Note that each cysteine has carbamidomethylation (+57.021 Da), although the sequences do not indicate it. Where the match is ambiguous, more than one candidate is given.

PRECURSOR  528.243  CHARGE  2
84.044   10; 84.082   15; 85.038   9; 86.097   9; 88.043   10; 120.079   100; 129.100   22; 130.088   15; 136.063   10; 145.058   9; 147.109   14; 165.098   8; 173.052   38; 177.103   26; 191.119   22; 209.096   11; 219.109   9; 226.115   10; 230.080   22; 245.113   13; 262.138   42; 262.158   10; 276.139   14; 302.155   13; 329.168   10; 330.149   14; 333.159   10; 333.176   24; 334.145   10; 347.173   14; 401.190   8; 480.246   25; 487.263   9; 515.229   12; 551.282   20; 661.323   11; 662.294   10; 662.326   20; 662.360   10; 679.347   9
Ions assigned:
y2 +DK: 262.138
y3 +A: 333.176
y4 +F: 480.246
y5 +A: 551.282
y6 +Q: 679.347
b3 +DGG: 230.080
y1-NH3: 130.088
y2-NH3: 245.113
y6-H2O: 661.323
y6-NH3: 662.326
a2: 145.058
GFQ internal: 333.159
FQA internal: 347.173
imm(Q-NH3): 84.044
imm(K-NH3): 84.082
imm(F): 120.079
Call: DGGFQAFADK (confidence 0.99)
PTMs: none; Formula: C47H66N12O16; Share of listed intensity explained: 53%; Bonds covered: 6 of 9; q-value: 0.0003; From protein: Elongation factor Ts (tsf, A6T4X2); Protein positions: 86-95; Species: Klebsiella pneumoniae; Measured neutral mass: 1054.471 Da; Order not shown by the fragments: D1-G3, D9-K10

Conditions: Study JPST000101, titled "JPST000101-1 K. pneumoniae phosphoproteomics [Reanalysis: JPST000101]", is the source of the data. Biological source: Klebsiella pneumoniae. Bacterial proteins digested, phosphopeptides enriched, analysed by LC-MS/MS on a TripleTOF 5600. Sample conditions: extract: phosphopeptide enrichment. The peptides result from digestion with trypsin. MS/MS acquired on TripleTOF 5600.